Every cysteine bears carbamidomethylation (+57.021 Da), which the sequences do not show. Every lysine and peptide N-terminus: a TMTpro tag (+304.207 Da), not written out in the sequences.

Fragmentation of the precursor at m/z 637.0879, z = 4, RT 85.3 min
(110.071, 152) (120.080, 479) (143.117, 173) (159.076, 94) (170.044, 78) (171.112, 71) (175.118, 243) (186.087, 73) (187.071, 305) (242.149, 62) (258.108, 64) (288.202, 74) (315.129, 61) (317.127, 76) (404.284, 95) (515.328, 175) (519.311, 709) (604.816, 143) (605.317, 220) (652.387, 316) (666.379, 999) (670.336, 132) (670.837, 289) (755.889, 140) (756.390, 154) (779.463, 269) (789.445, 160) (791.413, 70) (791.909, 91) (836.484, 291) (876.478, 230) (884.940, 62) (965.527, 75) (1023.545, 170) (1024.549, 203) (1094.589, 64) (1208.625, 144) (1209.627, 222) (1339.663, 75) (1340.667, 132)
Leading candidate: VDFLGEAGIMGQFSHHNIIR
Probability correct: 99%
PTMs: only the fixed ones
Elemental formula: C108[13C]7H178N30[15N]2O31S
Calculated mass: 2544.3232 Da
Error: -0.3 ppm
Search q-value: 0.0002
Source protein: Ephrin type-A receptor 2 (EPHA2, P29317)
Position in protein: 658-677
Protein's organism: Homo sapiens
Peak annotations:
- 175.118: y1
- 288.202: y2
- 515.328: y4
- 652.387: y5
- 789.445: y6
- 876.478: y7
- 1023.545: y8
- 1208.625: y10
- 604.816: y10++
- 1339.663: y11
- 670.336: y11++
- 404.284: b1
- 519.311: b2
- 666.379: b3
- 779.463: b4
- 836.484: b5
- 965.527: b6
- 143.117: LG-CO internal
- 159.076: GE-CO internal
- 171.112: LG internal
- 186.087: GQ internal
- 187.071: GE internal
- 242.149: AGI internal
- 258.108: GEA internal
- 315.129: GEAG internal
- 317.127: MGQ internal
- 110.071: Imm-H
- 120.080: Imm-F
- 1024.549: y8 isotope

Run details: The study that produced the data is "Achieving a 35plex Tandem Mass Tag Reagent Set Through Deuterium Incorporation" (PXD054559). This one is from Homo sapiens. Sample details: material: cells. Protein cleavage by trypsin. Fragmentation was done with HCD.